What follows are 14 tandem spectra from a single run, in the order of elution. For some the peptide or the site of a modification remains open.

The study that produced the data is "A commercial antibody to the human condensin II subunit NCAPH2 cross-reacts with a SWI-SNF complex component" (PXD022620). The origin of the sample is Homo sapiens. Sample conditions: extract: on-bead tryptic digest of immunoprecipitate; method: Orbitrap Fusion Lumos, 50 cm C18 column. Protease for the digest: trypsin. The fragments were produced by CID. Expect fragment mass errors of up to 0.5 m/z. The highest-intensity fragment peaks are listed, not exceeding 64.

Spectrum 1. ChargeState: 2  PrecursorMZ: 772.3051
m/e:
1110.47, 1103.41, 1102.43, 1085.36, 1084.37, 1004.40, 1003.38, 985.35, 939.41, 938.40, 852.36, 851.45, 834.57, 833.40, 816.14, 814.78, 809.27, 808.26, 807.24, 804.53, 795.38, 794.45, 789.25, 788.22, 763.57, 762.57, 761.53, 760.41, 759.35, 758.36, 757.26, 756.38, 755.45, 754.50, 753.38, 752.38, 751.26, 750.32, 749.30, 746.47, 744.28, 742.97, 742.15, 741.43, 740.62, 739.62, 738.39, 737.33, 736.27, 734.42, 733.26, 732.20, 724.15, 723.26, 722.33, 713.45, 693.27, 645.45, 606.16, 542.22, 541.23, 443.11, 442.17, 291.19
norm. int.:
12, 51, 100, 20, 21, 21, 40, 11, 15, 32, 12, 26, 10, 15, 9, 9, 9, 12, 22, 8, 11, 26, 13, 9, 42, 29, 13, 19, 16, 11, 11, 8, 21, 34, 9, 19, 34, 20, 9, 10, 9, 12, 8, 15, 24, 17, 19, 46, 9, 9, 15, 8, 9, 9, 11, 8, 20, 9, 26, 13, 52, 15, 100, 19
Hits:
1. DSCQGDSGGPVVC[+47.9847]SGK 0.25
Observed mass: 1542.596 Da
Assigned peaks:
y3 291.19
y4 442.17
y4 M+1 443.11
y5 541.23
y5 M+1 542.22
b6 606.16
b7 693.27
b8-H2O 732.20
b8-NH3 733.26
y7 737.33
y7 M+1 738.39
b8 750.32
parent-H2O^2 763.57
b9-H2O 789.25
y8 794.45
y8 M+1 795.38
b9 807.24
b9 M+1 808.26
y9-H2O 833.40
y9-H2O M+1 834.57
y9 851.45
y9 M+1 852.36
y10 938.40
y10 M+1 939.41
b11-H2O 985.35
b11 1003.38
b11 M+1 1004.40
b12-H2O 1084.37
b12 1102.43
b12 M+1 1103.41
y12 1110.47

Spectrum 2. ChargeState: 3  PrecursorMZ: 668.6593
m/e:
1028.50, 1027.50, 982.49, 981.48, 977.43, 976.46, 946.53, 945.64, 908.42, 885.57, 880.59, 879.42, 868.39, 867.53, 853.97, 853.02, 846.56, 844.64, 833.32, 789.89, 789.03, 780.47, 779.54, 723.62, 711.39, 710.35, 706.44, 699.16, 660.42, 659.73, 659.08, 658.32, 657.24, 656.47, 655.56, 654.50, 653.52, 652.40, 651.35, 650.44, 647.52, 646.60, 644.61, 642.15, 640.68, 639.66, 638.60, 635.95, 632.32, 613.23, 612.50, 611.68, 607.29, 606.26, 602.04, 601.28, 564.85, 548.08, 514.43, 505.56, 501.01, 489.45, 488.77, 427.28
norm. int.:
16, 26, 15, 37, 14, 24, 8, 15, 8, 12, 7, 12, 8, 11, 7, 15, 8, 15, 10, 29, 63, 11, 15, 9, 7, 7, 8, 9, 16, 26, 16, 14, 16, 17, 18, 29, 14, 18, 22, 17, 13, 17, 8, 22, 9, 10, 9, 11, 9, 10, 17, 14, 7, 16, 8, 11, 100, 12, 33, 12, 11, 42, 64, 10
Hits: none found
Observed mass: 2002.956 Da

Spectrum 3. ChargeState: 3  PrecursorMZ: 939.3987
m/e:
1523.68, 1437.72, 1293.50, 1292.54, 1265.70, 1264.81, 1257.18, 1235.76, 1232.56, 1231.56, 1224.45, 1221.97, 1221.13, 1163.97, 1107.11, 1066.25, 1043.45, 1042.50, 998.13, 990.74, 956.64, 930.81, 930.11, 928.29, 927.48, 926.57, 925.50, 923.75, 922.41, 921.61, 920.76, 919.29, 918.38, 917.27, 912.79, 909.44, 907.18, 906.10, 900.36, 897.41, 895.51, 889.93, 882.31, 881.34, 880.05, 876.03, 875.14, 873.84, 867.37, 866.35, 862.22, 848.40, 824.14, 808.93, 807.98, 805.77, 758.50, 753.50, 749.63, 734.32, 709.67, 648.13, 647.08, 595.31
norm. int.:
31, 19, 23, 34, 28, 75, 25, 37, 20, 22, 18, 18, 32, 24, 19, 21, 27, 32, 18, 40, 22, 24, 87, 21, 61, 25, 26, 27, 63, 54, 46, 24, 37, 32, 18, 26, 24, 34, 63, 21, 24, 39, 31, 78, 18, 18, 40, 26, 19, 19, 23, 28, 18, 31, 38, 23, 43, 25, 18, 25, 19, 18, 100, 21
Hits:
1. SSLSNNECGSLDKTSPEMSNSNNDER isolated at M+1 0.90
Observed mass: 2815.174 Da (M+1 peak)
Assigned peaks:
y5 or y11^2 647.08
y6 734.32
b15-H2O^2 753.50
y7 848.40
b17-H2O^2 866.35
y24^3 881.34
y18^2 990.74
y19^2 1042.50
y9 1066.25
y20^2 1107.11
y21^2 1163.97
y22^2 1221.13
y23^2 1264.81
y11 1292.54
y11 M+1 1293.50
b15 1523.68

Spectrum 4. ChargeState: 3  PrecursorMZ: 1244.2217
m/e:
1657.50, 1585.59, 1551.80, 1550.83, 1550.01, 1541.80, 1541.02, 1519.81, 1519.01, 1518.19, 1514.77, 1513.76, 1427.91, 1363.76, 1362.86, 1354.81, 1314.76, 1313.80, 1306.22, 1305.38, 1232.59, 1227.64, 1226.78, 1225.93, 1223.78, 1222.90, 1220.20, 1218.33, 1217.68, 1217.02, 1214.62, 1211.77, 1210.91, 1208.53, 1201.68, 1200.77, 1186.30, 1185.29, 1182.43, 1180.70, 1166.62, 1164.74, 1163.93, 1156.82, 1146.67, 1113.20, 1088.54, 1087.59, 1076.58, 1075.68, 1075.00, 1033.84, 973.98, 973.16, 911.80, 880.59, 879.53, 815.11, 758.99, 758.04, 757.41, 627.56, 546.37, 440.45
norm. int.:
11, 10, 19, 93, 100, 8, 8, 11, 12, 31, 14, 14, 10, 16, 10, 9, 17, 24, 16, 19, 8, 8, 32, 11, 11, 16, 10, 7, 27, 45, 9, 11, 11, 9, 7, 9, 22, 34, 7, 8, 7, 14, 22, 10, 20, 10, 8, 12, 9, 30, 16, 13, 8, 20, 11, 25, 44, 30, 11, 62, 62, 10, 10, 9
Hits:
1. QGSGSSQPM(+15.99)EVQEGYGFGSGDDPYSSAEPHVSGVKR isolated at M+1 0.90
Modified residues: oxidation on M9
Calculated monoisotopic mass: 3728.6285 Da
Bond coverage: 15 of 35
Observed mass: 3729.643 Da (M+1 peak)
Assigned peaks:
y8^2 440.45
y5 546.37
y14^2 757.41
y15^2 815.11
y8 879.53
y8 M+1 880.59
y19^2 973.16
y29^3 1033.84
y21^2 1075.00
y22^2 1156.82
y11 1166.62
y34^3 1182.43
y23^2 1185.29
b12 1232.59
y25^2 1313.80
y27^2 1427.91
y14 1513.76
y14 M+1 1514.77
y29^2 1550.01
y31^2 1657.50

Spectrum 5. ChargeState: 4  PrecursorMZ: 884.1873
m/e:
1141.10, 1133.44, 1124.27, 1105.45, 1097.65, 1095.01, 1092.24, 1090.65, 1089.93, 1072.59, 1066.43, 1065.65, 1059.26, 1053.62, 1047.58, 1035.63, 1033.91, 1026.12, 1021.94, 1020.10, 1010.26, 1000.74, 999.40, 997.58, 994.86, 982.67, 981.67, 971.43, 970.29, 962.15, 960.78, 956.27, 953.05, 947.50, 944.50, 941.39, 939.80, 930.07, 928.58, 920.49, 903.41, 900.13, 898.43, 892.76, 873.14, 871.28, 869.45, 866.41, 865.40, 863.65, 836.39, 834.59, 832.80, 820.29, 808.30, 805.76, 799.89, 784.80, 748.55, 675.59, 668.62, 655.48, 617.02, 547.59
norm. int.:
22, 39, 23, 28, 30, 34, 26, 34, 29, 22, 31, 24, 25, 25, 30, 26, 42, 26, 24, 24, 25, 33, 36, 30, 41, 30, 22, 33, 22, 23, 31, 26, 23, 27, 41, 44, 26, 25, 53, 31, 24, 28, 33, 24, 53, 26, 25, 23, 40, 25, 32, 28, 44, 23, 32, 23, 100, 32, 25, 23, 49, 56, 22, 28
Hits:
1. KPPVPLDWAEVQSQGEETNASDQQNEPQLGLK isolated at M+1 0.55
Observed mass: 3532.720 Da (M+1 peak)
Assigned peaks:
b11^2 617.02
y6 655.48
y8 898.43
b19^2 1053.62
b10 1133.44

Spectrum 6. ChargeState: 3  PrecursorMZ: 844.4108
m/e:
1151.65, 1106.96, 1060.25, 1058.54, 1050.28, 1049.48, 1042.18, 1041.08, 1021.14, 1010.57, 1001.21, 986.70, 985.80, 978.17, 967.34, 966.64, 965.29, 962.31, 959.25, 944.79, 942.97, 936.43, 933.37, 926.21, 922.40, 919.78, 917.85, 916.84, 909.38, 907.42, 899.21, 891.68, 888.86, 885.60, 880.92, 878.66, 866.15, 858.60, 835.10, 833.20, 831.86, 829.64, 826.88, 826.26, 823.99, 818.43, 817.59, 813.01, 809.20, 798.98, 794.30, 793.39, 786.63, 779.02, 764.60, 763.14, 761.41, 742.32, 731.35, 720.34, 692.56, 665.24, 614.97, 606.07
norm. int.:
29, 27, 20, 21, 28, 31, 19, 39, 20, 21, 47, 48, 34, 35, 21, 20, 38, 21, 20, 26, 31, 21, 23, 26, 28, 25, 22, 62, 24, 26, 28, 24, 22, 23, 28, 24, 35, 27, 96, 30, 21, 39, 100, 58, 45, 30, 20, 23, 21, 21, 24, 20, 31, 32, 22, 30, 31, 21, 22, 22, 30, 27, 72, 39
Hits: no reliable match
Observed mass: 2530.211 Da

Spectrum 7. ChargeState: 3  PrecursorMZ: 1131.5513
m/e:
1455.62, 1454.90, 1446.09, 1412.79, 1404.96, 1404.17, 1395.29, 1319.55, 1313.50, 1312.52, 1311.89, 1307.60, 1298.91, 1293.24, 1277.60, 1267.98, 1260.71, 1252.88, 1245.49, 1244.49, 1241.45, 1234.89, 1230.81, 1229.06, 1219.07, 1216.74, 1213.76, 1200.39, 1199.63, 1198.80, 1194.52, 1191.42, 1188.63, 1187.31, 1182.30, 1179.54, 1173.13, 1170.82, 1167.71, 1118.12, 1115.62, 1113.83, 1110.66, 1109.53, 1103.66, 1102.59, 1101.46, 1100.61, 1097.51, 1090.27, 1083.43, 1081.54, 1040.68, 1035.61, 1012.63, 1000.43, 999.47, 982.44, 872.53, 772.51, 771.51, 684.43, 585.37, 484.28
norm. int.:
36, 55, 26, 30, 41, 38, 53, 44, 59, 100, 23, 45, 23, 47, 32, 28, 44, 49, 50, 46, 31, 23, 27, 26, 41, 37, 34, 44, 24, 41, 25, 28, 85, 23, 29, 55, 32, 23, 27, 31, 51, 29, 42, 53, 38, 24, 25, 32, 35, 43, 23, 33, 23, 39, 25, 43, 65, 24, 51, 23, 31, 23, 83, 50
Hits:
1. GKNQAFIEMNTEEAANTMVNYYTSVTPVLR isolated at M+1 0.75
2. GKNQAFIEMNTEEAANTMVN(+0.98)YYTSVTPVLR 0.10
Observed mass: 3391.632 Da (M+1 peak)
Assigned peaks (top candidate):
y4 484.28
y5 585.37
y6 684.43
y7 771.51
y8 872.53
y9 1035.61
b19^2 1040.68
b20^2 1097.51
y21^2 1187.31
y22^2 1252.88
b22^2 1260.71
b25^2 1404.17
b26^2 1454.90

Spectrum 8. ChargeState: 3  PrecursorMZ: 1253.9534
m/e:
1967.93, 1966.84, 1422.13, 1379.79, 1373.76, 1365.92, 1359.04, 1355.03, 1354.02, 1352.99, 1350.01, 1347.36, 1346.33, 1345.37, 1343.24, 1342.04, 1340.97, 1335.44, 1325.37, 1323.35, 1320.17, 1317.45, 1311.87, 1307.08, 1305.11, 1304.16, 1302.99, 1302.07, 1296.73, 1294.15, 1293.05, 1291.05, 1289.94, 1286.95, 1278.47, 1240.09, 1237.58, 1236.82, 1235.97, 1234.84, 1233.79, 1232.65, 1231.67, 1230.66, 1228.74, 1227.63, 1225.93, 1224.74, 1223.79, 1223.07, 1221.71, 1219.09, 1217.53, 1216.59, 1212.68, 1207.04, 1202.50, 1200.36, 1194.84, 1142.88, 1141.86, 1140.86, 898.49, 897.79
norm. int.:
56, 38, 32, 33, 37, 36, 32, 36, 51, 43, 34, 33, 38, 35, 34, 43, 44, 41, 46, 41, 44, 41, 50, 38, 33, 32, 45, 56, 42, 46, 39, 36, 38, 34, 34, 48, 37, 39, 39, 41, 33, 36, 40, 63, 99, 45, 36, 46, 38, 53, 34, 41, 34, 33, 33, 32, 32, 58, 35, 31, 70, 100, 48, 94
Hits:
1. APISNPGMSEAGNFGGNSFMPAN(+0.98)GLTVAQNQVLNLIK 0.45
Observed mass: 3758.838 Da
Assigned peaks:
y10 1140.86
y10 M+1 1141.86
y11 1240.09
y12 1340.97
y12 M+1 1342.04
b28^2 1346.33
b14 1373.76
b20 1966.84
b20 M+1 1967.93

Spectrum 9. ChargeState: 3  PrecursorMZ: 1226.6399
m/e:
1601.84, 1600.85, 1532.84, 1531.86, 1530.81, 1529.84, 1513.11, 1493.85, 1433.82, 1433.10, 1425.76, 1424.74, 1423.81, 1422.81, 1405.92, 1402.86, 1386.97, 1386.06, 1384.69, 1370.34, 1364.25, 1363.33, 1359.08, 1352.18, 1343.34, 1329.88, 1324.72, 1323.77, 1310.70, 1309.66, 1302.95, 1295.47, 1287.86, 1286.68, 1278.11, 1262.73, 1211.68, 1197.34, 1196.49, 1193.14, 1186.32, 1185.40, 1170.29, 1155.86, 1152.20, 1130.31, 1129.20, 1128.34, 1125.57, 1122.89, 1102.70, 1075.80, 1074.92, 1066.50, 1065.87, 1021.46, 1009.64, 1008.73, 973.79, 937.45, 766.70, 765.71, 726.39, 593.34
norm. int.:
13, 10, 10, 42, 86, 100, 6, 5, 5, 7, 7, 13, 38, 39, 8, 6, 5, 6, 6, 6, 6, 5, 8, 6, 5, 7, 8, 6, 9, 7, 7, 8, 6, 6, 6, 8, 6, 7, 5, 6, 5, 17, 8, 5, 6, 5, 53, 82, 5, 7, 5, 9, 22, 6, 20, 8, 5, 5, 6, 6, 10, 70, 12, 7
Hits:
1. VNKDFGSIFSTLLPGANAMLAPPEGQTVLDGLEFK isolated at M+1 0.70
2. VNKDFGSIFSTLLPGANAMLAPPEGQ(+0.98)TVLDGLEFK 0.15
Deamidation and a 13C precursor both add about 1 Da.
Observed mass: 3676.898 Da (M+1 peak)
Assigned peaks (top candidate):
y5 593.34
y14^2 765.71
b9 1008.73
y9 1021.46
b21-H2O^2 1065.87
b21^2 1074.92
y22^2 1128.34
b11 1196.49
b12 1309.66
b13 1422.81
b13 M+1 1423.81
y14 1529.84
y14 M+1 1530.81
y15 1600.85
y31-H2O^2 1601.84

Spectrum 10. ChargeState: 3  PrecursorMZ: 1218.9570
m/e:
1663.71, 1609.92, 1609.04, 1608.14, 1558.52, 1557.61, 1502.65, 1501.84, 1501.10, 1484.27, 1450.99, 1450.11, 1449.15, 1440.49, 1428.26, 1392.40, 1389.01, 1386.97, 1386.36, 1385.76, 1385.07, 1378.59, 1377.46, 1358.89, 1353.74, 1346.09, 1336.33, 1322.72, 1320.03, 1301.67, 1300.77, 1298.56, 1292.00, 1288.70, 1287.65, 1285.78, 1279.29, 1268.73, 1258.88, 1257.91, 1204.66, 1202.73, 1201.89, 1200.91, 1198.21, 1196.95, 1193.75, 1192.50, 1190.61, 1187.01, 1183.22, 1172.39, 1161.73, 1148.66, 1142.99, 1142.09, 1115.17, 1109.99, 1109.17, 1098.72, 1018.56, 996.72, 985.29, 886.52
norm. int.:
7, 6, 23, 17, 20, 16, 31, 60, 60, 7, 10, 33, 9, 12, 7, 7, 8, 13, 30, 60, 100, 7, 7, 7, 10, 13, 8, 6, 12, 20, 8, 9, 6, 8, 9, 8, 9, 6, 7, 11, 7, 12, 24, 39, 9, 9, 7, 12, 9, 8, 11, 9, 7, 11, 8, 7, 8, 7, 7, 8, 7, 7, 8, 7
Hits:
1. VLVQTLCEPASIGFN[+0.9840]IGDVQVMAHLPDVCVNLMK 0.35
2. VLVQTLCEPASIGFNIGDVQ[+0.9840]VMAHLPDVCVNLMK 0.30
3. VLVQTLCEPASIGFNIGDVQVMAHLPDVCVNLMK isolated at M+1 0.10
4. VLVQTLCEPASIGFNIGDVQVMAHLPDVCVN[+0.9840]LMK 0.05
Observed mass: 3653.849 Da
Assigned peaks (top candidate):
b8 886.52
y18^2 985.29
y9 1018.56
y21^2 1172.39
y22^2 1200.91
y23^2 1257.91
y11 1268.73
y12-NH3 1322.72
y26^2 1385.07
y27^2 1450.11
y28^2 1501.10
y29^2 1557.61
y30^2 1608.14

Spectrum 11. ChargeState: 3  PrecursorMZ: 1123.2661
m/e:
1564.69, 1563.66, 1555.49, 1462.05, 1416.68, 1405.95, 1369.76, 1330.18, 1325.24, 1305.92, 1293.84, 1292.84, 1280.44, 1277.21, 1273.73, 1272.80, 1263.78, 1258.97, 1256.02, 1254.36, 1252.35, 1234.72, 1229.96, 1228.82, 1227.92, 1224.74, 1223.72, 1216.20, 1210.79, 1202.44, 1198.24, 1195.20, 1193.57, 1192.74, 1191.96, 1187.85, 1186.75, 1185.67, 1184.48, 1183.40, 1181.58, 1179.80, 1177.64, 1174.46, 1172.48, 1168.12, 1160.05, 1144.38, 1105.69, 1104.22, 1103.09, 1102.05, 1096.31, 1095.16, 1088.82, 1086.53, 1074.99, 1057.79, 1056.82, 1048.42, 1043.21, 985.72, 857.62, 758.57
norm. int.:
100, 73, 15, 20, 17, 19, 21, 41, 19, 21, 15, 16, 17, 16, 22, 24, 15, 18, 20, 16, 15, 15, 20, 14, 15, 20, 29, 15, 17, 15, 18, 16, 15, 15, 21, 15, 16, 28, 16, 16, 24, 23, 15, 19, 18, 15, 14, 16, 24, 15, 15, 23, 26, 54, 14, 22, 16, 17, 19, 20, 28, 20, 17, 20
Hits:
1. IQPLEDIISAVWKEN(+0.98)MNLSEAQVQALALSR 0.50
2. IQPLEDIISAVWKENMN(+0.98)LSEAQVQALALSR 0.35
Localization is not certain.
Observed mass: 3366.776 Da
Assigned peaks (top candidate):
y7 758.57
y8 857.62
y9 985.72
y10 1056.82
y19^2 1095.16
b11 1179.80
y11 1185.67
y11 M+1 1186.75
y22^2 1223.72
y12 1272.80
y12 M+1 1273.73
y23^2 1280.44
b23^2 1305.92
b24^2 1369.76
b26^2 1462.05
y28^2 1563.66

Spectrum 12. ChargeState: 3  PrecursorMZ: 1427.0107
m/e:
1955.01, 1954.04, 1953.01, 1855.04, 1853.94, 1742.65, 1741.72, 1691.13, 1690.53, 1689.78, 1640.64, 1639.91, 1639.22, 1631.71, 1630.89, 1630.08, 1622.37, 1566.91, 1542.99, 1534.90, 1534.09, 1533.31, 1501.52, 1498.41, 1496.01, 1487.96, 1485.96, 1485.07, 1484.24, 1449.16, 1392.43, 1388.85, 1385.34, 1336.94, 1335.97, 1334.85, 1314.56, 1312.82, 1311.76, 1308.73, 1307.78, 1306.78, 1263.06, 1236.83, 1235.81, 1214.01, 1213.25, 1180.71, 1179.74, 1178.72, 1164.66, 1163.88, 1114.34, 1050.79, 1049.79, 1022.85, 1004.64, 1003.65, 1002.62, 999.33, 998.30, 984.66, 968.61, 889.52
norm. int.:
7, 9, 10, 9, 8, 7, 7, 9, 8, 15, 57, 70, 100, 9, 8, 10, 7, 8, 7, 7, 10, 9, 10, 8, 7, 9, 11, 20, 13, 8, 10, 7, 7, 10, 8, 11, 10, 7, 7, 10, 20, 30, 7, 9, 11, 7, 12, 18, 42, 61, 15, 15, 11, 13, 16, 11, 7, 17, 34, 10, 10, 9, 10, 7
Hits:
1. EILAEELCTPPDPGAAFVVVECPDESFIQPICENATFQR isolated at M+1 0.60
2. EILAEELCTPPDPGAAFVVVECPDESFIQ[+0.9840]PICENATFQR 0.15
3. EILAEELCTPPDPGAAFVVVECPDESFIQPICEN[+0.9840]ATFQR 0.10
Deamidation and a 13C precursor both add about 1 Da.
Observed mass: 4278.010 Da (M+1 peak)
Assigned peaks (top candidate):
y8 968.61
b9-H2O 984.66
y17^2 998.30
b9 1002.62
b9 M+1 1003.65
y18^2 1049.79
y19^2 1114.34
y20^2 1163.88
y10 1178.72
y10 M+1 1179.74
y21^2 1213.25
y22^2 1263.06
y11 1306.78
y11 M+1 1307.78
b12 1311.76
y27^2 1484.24
y13 1566.91
y30-H2O^2 1630.08
y30^2 1639.22
y31^2 1689.78
b18 1853.94
b18 M+1 1855.04
b19 1953.01
b19 M+1 1954.04

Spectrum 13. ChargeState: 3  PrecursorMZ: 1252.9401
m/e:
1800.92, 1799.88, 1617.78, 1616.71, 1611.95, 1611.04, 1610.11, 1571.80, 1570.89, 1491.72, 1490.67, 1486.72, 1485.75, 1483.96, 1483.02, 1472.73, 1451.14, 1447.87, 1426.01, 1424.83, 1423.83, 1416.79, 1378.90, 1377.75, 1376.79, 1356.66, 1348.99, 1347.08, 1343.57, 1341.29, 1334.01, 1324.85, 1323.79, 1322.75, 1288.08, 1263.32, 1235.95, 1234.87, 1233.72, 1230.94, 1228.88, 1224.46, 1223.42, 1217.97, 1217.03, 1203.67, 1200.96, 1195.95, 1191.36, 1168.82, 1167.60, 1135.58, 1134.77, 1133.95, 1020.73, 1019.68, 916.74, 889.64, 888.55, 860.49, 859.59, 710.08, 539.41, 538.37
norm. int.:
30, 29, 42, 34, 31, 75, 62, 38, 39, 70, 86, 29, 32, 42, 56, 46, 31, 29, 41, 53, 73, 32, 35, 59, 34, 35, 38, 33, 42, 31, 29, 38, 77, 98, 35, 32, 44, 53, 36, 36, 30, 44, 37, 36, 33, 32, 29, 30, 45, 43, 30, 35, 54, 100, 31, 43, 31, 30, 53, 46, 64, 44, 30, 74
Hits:
1. GLDEEGEEESSAGSLPLVSVSLFTPLTAAEMAPYMK isolated at M+1 0.90
Modified residues: none
Calculated monoisotopic mass: 3754.7845 Da
Bond coverage: 9 of 35
Observed mass: 3755.798 Da (M+1 peak)
Assigned peaks:
y4 538.37
y4 M+1 539.41
y21^2 1133.95
b24^2 1217.97
y23^2 1233.72
y12 1322.75
y12 M+1 1323.79
y26^2 1341.29
b14 1377.75
b14 M+1 1378.90
y13 1423.83
y13 M+1 1424.83
b15-H2O 1472.73
b15 1490.67
b15 M+1 1491.72
y14 1570.89
y14 M+1 1571.80
b32^2 1610.11
b18 1799.88
b18 M+1 1800.92

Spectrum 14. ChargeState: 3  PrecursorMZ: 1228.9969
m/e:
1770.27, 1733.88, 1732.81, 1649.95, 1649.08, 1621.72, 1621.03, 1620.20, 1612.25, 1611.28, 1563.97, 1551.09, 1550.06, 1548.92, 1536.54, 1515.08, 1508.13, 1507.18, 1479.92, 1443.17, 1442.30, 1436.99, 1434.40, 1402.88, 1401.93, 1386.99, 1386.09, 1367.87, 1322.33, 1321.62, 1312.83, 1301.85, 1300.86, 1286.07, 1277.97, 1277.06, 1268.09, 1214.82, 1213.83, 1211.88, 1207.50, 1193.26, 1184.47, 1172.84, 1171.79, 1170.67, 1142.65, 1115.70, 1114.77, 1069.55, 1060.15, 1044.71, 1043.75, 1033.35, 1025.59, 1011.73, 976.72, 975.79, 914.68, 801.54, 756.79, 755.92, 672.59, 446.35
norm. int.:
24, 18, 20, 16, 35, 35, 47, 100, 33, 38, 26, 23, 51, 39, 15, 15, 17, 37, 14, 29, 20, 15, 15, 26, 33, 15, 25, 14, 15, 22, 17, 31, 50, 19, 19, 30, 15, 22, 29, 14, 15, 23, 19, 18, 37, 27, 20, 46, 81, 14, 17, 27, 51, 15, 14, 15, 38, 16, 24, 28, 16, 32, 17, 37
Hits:
1. LQESQPGN(+0.98)AVIDKETIDLLAFTSVAELELLGLEK 0.35
2. LQ(+0.98)ESQPGNAVIDKETIDLLAFTSVAELELLGLEK 0.20
3. LQESQ(+0.98)PGNAVIDKETIDLLAFTSVAELELLGLEK 0.20
Localization is not certain.
Observed mass: 3683.969 Da
Assigned peaks (top candidate):
y4 446.35
y6 672.59
b14^2 755.92
y7 801.54
y8 914.68
b10 1025.59
y9 1043.75
y9 M+1 1044.71
b20-H2O^2 1060.15
b20^2 1069.55
y10 1114.77
y10 M+1 1115.70
b21^2 1142.65
b22-H2O^2 1184.47
b22^2 1193.26
y11 1213.83
y11 M+1 1214.82
y12 1300.86
y12 M+1 1301.85
b25-H2O^2 1312.83
y13 1401.93
y13 M+1 1402.88
b27^2 1443.17
b28^2 1507.18
y14 1548.92
b29^2 1563.97
y15 or b30^2 1620.20
b31^2 1649.08
b33^2 1770.27